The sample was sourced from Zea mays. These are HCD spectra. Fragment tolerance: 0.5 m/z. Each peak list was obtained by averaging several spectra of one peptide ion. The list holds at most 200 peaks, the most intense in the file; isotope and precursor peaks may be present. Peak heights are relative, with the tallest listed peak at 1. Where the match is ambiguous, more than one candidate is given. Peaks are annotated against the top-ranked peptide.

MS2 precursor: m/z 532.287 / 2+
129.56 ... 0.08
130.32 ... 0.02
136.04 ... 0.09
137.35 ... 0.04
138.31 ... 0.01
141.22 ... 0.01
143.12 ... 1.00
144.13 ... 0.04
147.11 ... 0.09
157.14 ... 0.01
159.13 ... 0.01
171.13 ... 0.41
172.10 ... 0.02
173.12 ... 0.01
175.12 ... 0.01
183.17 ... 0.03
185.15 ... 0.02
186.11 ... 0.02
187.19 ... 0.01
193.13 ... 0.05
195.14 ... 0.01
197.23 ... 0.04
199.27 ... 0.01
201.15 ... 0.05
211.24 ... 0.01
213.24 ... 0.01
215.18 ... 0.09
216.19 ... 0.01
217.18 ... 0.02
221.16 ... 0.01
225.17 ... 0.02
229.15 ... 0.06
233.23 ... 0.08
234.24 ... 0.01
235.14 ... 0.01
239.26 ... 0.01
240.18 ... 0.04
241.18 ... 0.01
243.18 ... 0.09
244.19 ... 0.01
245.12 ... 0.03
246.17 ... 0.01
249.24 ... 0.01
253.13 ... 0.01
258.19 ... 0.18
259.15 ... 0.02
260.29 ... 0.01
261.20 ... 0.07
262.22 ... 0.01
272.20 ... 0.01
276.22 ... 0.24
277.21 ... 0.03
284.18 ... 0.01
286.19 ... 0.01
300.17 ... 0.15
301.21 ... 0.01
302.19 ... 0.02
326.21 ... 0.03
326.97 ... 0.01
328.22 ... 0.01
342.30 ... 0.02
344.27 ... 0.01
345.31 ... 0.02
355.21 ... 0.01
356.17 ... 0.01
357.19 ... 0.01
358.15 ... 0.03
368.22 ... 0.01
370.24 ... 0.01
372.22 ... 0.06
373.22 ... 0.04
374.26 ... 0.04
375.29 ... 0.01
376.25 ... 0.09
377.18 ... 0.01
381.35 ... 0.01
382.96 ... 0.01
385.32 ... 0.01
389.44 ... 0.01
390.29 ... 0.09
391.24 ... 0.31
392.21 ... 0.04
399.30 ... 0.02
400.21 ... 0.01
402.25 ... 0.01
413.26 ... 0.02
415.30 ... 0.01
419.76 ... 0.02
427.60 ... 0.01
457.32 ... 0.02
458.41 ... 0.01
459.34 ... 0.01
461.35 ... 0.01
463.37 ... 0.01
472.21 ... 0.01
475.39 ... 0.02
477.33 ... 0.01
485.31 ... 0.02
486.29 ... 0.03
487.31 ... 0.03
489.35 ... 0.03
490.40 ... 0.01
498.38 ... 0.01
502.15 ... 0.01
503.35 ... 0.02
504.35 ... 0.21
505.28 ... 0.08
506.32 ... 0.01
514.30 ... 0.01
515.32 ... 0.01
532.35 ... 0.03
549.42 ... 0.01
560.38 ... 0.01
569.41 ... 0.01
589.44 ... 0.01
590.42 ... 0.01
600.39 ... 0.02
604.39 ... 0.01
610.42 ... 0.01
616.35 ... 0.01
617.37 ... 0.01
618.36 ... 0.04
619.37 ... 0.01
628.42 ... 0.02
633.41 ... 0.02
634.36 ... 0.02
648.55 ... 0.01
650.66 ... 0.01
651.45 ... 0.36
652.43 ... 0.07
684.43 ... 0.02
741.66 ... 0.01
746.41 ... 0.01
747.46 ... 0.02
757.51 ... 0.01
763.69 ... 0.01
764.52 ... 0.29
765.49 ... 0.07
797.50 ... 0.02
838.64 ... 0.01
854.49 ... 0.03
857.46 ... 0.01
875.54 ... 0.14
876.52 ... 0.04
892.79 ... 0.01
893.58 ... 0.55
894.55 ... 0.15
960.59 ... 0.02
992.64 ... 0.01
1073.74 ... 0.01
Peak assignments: {"143.12": "a2", "147.11": "y1", "171.13": "b2", "258.19": "y2-18", "276.22": "y2", "300.17": "b3", "326.21": "y5^2", "391.24": "y3", "392.21": "y3 M+1", "413.26": "b4", "486.29": "y4-18", "504.35": "y4", "505.28": "y4 M+1", "651.45": "y5", "652.43": "y5 M+1", "764.52": "y6", "765.49": "y6 M+1", "875.54": "y7-18", "893.58": "y7", "894.55": "y7 M+1"}
Top hit: AVELFIDEK [0.99]
PTMs: none
Calculated monoisotopic mass: 1062.5597 Da
Residues whose order the peaks leave open: A1-V2